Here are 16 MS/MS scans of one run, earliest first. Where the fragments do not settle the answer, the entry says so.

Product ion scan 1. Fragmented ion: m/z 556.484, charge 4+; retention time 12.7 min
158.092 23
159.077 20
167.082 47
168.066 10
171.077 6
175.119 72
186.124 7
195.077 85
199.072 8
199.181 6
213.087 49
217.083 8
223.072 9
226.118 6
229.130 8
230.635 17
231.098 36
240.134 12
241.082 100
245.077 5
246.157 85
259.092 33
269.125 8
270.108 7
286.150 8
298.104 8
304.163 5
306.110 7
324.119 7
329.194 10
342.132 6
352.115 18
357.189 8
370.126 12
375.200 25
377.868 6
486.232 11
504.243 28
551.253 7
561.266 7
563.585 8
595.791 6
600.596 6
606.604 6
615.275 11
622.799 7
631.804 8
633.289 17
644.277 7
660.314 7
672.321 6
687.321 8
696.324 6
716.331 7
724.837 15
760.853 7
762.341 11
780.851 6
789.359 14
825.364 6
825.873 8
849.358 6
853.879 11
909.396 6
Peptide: EEEEEEEERK[+57.0215]SEEEEAR - moderate, 65%
Neutral mass: 2221.907 Da
Assignments:
158.092: y1-NH3
175.119: y1
199.072: internal SE-H2O
217.083: internal SE
229.130: y2-NH3
231.098: a2
241.082: b2-H2O
246.157: y2
259.092: b2
286.150: internal ER
357.189: y3-H2O
370.126: b3-H2O
375.200: y3
486.232: y4-H2O
504.243: y4
595.791: y9²⁺
615.275: y5-H2O
633.289: y5
660.314: y10²⁺
724.837: y11²⁺
780.851: y12-NH3²⁺
789.359: y12²⁺
849.358: y7
853.879: y13²⁺
909.396: y14-H2O²⁺

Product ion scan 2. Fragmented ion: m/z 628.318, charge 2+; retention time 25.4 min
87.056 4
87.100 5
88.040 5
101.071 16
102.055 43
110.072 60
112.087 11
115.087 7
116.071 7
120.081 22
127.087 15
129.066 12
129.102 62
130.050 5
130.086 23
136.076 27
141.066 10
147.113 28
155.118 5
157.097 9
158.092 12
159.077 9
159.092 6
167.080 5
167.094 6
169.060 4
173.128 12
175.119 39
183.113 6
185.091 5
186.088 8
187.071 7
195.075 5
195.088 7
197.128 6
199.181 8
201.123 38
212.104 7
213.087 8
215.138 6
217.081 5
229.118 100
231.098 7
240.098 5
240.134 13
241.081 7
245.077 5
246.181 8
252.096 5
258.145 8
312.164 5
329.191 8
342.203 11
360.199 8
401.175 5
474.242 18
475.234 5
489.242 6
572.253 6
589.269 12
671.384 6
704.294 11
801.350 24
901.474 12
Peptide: VEIIPN[+0.9840]DQGNR - very strong, 98%
Elemental formula: C52H86N16O20
Neutral mass: 1254.621 Da
Assignments:
87.056: imm. N
88.040: imm. D
101.071: imm. Q
102.055: imm. E
112.087: imm. R-NH3
158.092: y1-NH3
175.119: y1
201.123: a2
229.118: b2
342.203: b3
401.175: y7²⁺
474.242: y4
589.269: y5
704.294: y6
801.350: y7

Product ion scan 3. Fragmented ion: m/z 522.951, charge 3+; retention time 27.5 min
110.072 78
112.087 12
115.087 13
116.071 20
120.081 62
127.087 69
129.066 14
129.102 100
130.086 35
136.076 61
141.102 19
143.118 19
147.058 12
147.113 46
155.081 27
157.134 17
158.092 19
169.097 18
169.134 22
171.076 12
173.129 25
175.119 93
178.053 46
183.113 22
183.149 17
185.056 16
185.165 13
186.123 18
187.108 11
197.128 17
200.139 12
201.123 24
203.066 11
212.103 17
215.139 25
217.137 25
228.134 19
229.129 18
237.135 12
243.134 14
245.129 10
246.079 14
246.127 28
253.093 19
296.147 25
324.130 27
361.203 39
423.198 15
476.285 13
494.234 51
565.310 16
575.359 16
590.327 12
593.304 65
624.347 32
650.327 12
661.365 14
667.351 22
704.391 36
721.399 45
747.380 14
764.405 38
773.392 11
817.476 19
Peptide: AVAHDVPIPGYK[+43.0058]TR - weak, 40%
Neutral mass: 1565.831 Da
Assignments:
110.072: imm. H
112.087: imm. R-NH3
136.076: imm. Y
143.118: a2
158.092: y1-NH3
175.119: y1
324.130: internal AHD
423.198: internal VAHD
494.234: b5
565.310: a6
593.304: b6
650.327: y5-NH3
667.351: y5
747.380: y6-NH3
764.405: y6

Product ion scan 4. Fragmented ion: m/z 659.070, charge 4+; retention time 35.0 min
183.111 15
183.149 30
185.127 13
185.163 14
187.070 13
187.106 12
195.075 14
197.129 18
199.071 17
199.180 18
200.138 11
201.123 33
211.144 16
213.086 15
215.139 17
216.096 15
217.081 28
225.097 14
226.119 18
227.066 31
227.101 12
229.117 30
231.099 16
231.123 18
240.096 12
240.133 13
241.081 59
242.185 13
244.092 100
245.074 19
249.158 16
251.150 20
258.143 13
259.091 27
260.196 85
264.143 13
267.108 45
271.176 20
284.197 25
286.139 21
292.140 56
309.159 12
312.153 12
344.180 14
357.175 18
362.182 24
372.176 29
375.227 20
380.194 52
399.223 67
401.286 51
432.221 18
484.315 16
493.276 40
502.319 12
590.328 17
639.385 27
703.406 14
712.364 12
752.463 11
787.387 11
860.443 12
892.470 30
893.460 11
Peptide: K[+43.0058]HSEKEEEEEEDEPLIHEIIK - very weak, 30% / KHSEK[+43.0058]EEEEEEDEPLIHEIIK - very weak, 5%
Same sequence; the site is what is uncertain.
Neutral mass: 2632.251 Da
Assignments, taking the likeliest candidate:
242.185: y2-H2O
260.196: y2
292.140: b2-NH3
484.315: y4-H2O
502.319: y4
639.385: y5
752.463: y6

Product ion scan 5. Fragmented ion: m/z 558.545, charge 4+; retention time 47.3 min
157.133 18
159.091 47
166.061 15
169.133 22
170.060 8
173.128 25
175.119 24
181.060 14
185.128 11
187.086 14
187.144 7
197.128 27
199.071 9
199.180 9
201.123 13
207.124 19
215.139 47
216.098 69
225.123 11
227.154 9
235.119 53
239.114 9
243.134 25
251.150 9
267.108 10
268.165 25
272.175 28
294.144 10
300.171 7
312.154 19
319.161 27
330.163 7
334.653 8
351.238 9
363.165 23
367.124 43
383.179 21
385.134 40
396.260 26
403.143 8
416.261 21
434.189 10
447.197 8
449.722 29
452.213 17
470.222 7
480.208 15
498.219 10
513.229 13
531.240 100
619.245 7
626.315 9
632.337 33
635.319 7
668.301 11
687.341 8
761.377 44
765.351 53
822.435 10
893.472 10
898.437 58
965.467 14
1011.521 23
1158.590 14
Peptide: EN[+0.9840]GTLKPVAIELSLPHPDGDK - strong, 85%
Elemental formula: C98H159N25O34
Neutral mass: 2230.151 Da
Assignments:
268.165: internal PVA
312.154: internal ELS-H2O
319.161: y3
330.163: internal ELS
334.653: y6²⁺
383.179: y7²⁺
385.134: b4-H2O
396.260: internal KPVA
403.143: b4
434.189: y4
447.197: internal PHPD
498.219: b5-H2O
513.229: y5-H2O
531.240: y5
619.245: internal PHPDGD
626.315: b6-H2O
668.301: y6
765.351: y7
822.435: b8-H2O
893.472: b9-H2O
965.467: y9

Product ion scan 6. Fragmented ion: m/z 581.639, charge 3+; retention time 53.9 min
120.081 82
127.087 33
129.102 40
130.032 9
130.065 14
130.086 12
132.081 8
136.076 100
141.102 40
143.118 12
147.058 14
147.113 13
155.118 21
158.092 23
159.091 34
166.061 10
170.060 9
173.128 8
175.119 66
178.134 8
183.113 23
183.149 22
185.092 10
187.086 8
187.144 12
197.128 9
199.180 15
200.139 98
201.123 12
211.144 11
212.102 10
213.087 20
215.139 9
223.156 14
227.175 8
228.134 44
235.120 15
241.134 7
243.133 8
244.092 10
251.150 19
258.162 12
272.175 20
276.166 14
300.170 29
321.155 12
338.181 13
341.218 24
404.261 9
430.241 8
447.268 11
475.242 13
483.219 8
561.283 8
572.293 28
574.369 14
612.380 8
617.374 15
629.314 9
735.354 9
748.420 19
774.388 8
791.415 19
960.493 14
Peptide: none found
Neutral mass: 1741.895 Da

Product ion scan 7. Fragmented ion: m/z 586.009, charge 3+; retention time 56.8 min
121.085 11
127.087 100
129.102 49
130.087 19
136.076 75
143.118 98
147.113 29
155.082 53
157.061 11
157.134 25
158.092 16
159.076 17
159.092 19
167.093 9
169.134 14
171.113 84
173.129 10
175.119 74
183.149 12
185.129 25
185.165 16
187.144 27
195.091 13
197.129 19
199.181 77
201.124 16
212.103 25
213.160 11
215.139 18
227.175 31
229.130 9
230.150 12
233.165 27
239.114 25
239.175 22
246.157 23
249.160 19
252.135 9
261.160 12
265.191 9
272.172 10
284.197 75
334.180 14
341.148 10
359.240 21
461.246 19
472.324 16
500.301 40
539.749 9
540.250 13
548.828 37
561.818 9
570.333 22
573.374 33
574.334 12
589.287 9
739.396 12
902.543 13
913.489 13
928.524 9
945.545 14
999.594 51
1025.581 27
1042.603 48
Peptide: GILLYGPPGSGK[+43.0058]TLIAR - very weak, 30%
Neutral mass: 1755.005 Da
Assignments:
136.076: imm. Y
143.118: a2
158.092: y1-NH3
171.113: b2
175.119: y1
229.130: y2-NH3
246.157: y2
252.135: internal GPP
284.197: b3
359.240: y3
472.324: y4
561.818: y11-NH3²⁺
570.333: y11²⁺
573.374: y5
928.524: y9-NH3
945.545: y9
1025.581: y10-NH3
1042.603: y10

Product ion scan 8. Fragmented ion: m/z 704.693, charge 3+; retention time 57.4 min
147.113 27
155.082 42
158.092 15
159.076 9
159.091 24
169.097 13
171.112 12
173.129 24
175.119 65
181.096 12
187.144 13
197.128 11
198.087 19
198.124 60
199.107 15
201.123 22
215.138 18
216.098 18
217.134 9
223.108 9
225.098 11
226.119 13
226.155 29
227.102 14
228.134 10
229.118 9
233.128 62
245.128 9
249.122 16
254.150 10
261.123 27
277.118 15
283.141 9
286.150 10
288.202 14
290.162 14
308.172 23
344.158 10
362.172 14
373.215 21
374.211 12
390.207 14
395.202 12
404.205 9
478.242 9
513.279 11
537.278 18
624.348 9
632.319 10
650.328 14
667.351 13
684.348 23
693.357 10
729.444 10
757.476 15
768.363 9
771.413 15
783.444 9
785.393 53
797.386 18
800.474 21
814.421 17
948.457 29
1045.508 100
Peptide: GIHSTK[+43.0058]FPGVPYTFFSQR - strong, 90%
Elemental formula: C99H142N26O26
Neutral mass: 2111.057 Da
Assignments:
158.092: y1-NH3
171.112: b2
175.119: y1
254.150: internal PGV
286.150: y2-NH3
290.162: b3-H2O
308.172: b3
344.158: internal PYT-H2O
362.172: internal PYT
390.207: y3
395.202: b4
478.242: b5-H2O
537.278: y4
650.328: b6-NH3
667.351: b6
684.348: y5
768.363: y6-NH3
785.393: y6
797.386: b7-NH3
814.421: b7
948.457: y7
1045.508: y8

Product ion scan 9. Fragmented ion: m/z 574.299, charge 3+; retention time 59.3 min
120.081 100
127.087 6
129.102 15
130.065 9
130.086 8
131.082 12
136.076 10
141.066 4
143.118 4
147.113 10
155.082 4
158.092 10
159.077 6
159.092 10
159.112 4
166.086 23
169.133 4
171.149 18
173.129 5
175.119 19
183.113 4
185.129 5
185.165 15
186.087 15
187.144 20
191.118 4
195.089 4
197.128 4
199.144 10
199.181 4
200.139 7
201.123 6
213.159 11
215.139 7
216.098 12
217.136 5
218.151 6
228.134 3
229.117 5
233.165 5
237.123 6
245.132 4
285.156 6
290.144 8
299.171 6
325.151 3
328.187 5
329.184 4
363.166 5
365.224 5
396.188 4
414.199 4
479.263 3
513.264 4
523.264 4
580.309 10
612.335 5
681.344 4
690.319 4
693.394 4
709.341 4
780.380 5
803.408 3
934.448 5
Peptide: SAGLHGWAFTLTNFAK - very strong, 99%
Elemental formula: C81H117N21O21
Neutral mass: 1719.875 Da
Peptide ends: one end was not made by the enzyme
Assignments:
120.081: imm. F
129.102: y1-H2O
130.086: y1-NH3
131.082: a2
141.066: b2-H2O
147.113: y1
159.077: b2
159.092: imm. W
183.113: y3²⁺
200.139: y2-H2O
201.123: y2-NH3
216.098: b3
218.151: y2
329.184: b4
363.166: internal TNF
365.224: y3
479.263: y4
523.264: b6
580.309: y5
681.344: a7
693.394: y6
709.341: b7
780.380: b8

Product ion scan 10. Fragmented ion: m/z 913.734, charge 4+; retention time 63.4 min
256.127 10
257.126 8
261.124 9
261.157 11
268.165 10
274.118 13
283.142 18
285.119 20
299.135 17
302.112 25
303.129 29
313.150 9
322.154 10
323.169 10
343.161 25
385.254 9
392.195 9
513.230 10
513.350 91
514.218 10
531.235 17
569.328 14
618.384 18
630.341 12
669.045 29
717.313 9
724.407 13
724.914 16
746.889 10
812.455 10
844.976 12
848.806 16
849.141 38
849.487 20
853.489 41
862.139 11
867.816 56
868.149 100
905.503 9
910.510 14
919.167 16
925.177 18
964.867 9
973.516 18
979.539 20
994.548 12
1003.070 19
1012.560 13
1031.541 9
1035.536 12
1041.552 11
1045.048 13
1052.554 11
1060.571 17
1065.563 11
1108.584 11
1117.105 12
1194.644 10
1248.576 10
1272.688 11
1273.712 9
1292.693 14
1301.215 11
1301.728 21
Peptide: STNLDWYKGPTLLEALDQINEPK[+57.0215]RPSDKPLR - very weak, 15% / STNLDWYK[+57.0215]GPTLLEALDQINEPKRPSDKPLR - very weak, 10%
Same sequence; the site is what is uncertain.
Neutral mass: 3650.907 Da
Assignments, taking the likeliest candidate:
285.119: b3-H2O
303.129: b3
385.254: y3
513.230: b5-H2O
513.350: y4
514.218: b5-NH3
531.235: b5
717.313: b6
812.455: y7
973.516: y16-NH3²⁺

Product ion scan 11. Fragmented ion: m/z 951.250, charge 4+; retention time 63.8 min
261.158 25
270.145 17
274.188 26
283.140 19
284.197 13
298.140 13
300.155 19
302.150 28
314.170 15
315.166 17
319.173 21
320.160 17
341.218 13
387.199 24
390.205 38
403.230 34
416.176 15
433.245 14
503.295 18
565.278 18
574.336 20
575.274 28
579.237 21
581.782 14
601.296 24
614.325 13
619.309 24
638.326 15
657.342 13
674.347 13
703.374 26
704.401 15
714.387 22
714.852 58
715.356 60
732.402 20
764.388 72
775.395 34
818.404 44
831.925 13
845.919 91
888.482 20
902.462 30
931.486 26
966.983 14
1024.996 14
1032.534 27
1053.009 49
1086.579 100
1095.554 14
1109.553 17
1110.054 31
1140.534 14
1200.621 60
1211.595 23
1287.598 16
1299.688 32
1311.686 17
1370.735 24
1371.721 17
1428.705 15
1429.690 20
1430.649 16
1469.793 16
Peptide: GGTVVNAHHQQIADVYIEDGLIVAVNPTITVGDEVR isolated at M+2 - very strong, 99%
Elemental formula: C166H267N47O55
Neutral mass: 3800.971 Da (M+2 peak)
Assignments:
274.188: y2
284.197: internal GLI
300.155: internal IAD
315.166: b4
403.230: y3
565.278: b11²⁺
575.274: y5
657.342: b13²⁺
674.347: y6
714.852: b14²⁺
715.356: b14²⁺+i
764.388: b15²⁺
775.395: y7
845.919: b16²⁺
888.482: y8
902.462: b17²⁺
966.983: b18²⁺
1053.009: b20²⁺
1086.579: y10
1109.553: b21²⁺
1110.054: b21²⁺+i
1200.621: y11
1299.688: y12
1370.735: y13
1428.705: b14
1469.793: y14

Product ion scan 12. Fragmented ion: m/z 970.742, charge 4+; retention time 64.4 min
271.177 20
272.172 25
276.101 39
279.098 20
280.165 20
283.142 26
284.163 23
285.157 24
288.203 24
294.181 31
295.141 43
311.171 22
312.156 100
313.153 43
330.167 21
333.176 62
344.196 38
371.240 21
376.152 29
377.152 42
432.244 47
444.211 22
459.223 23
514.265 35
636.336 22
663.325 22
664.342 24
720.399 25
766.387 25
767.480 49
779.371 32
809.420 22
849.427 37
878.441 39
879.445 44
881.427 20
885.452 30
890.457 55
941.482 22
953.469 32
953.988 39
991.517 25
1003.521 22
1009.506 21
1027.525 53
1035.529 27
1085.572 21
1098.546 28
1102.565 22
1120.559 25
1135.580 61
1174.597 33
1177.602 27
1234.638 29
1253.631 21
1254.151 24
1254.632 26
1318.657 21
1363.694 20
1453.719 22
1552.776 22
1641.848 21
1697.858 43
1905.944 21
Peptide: DTINPTLM[+15.9949]QTLEGTPVFVHAGPFANIAHGNSSIVADK isolated at M+1 - strong, 85%
Elemental formula: C171H268N46O55S
Neutral mass: 3878.939 Da (M+1 peak)
Assignments:
312.156: b3-H2O
330.167: b3
333.176: y3
344.196: internal PVF
432.244: y4
444.211: b4
459.223: internal PTLM[+15.9949]
514.265: y10²⁺
849.427: y17²⁺
890.457: y9
953.469: y19²⁺
1009.506: y10-H2O
1027.525: y10
1098.546: y11
1174.597: y23²⁺
1253.631: y25²⁺
1697.858: y17
1905.944: y19

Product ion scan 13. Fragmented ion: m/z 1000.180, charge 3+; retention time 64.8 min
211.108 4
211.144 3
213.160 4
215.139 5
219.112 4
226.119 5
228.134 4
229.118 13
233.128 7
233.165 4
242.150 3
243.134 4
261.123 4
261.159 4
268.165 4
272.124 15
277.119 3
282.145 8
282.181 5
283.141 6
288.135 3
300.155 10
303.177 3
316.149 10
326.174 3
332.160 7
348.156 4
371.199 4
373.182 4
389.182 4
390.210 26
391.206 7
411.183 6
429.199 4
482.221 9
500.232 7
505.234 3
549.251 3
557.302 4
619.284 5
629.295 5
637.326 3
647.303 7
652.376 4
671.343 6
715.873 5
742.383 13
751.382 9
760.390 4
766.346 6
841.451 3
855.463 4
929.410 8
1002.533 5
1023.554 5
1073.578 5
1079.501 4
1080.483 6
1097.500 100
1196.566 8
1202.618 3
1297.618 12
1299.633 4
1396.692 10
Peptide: EIAEAFLSTTIKNAVITVPAYFNDSQR - strong, 90%
Elemental formula: C135H212N34O43
Neutral mass: 2997.518 Da
Assignments:
213.160: internal VI
215.139: a2
219.112: internal AF
233.165: internal FL-CO
243.134: b2
261.159: internal FL
268.165: internal VPA
272.124: internal AEA
303.177: y2
332.160: internal PAY
348.156: internal EAF
373.182: y3-NH3
390.210: y3
505.234: y4
549.251: y9²⁺
619.284: y5
766.346: y6
929.410: y7
1079.501: y9-H2O
1080.483: y9-NH3
1097.500: y9
1196.566: y10
1297.618: y11

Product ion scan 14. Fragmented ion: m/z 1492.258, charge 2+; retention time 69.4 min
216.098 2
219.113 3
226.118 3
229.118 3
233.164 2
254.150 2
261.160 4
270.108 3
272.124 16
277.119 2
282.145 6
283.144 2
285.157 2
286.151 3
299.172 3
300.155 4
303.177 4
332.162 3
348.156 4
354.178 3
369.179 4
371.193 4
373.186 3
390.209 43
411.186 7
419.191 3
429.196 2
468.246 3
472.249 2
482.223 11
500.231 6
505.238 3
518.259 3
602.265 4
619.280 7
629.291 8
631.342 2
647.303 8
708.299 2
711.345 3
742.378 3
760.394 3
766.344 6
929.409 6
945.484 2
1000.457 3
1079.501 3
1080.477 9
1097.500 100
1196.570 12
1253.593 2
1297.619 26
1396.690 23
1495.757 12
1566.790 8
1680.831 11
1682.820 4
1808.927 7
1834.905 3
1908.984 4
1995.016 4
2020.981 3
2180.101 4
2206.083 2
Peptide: [+57.0215]-EIAEAYLGSAIKNAVVTVPAYFNDSQR - moderate, 70%
Neutral mass: 2982.501 Da
Assignments:
216.098: internal SQ
272.124: internal AEA
282.145: b2-H2O
285.157: internal NAV
286.151: y2-NH3
300.155: b2
303.177: y2
332.162: internal PAY
371.193: b3
373.186: y3-NH3
390.209: y3
482.223: b4-H2O
500.231: b4
505.238: y4
619.280: y5
708.299: internal PAYFND
766.344: y6
929.409: y7
1000.457: y8
1079.501: y9-H2O
1080.477: y9-NH3
1097.500: y9
1196.570: y10
1297.619: y11
1396.690: y12
1495.757: y13
1566.790: y14
1680.831: y15
1808.927: y16

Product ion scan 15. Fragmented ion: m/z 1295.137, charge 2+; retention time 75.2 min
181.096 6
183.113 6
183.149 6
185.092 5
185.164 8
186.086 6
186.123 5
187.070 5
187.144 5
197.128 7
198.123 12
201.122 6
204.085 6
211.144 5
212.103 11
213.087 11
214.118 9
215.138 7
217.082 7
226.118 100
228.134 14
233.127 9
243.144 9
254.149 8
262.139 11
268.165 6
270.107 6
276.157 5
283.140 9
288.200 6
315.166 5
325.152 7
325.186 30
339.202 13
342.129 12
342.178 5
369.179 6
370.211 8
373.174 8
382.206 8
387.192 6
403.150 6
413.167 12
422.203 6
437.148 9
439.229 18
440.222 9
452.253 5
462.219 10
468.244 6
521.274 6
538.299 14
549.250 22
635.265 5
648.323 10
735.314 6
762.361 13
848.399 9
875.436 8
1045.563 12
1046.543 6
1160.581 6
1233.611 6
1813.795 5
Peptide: GVPQINVC[+57.0215]FDIDAN[+0.9840]GILNVSAEDK - moderate, 65% / GVPQINVC[+57.0215]FDIDANGILNVSAEDK isolated at M+1 - very weak, 25%
A deamidated peptide is hard to tell from a heavier isotope of the unmodified one.
Neutral mass: 2588.259 Da
Assignments, taking the likeliest candidate:
254.149: b3
262.139: y2
373.174: y3-H2O
382.206: b4
462.219: y4
549.250: y5
648.323: y6
762.361: y7
875.436: y8
1045.563: y10
1160.581: y11

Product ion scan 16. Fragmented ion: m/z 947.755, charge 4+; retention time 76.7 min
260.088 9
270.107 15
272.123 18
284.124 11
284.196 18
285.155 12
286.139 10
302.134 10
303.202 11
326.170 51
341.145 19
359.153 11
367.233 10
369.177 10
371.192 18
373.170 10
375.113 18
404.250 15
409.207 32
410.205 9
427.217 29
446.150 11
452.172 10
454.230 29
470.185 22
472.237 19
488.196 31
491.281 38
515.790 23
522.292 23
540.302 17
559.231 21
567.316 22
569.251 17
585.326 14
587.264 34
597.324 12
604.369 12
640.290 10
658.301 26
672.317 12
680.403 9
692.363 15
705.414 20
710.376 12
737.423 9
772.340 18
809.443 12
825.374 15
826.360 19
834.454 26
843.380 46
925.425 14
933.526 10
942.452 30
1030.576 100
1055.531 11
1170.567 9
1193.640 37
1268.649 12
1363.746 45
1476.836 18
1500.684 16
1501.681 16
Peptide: AEATDVANAVLDGSDAILLGAETLIGLYPVETISTVGK isolated at M+1 - very strong, 99%
Elemental formula: C167H276N40O59
Neutral mass: 3786.991 Da (M+1 peak)
Assignments:
260.088: internal DGS
272.123: b3
284.124: internal EAT-H2O
284.196: internal AVL
285.155: internal VAN
286.139: internal DVA
302.134: internal EAT
303.202: y3
326.170: internal PVE
359.153: internal GAET
371.192: internal LGAE
373.170: b4
375.113: internal DGSD
404.250: y4
427.217: internal PVET
470.185: b5-H2O
488.196: b5
491.281: y5
515.790: y10²⁺
540.302: internal PVETI
569.251: b6-H2O
587.264: b6
597.324: y11²⁺
604.369: y6
640.290: b7-H2O
658.301: b7
705.414: y7
772.340: b8
825.374: b9-H2O
826.360: b9-NH3
834.454: y8
843.380: b9
925.425: b10-NH3
933.526: y9
942.452: b10
1030.576: y10
1055.531: b11
1170.567: b12
1193.640: y11
1363.746: y13
1476.836: y14
1500.684: b16
1501.681: b16+i

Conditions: Proteolysis was carried out with trypsin. The experiment used HCD for fragmentation.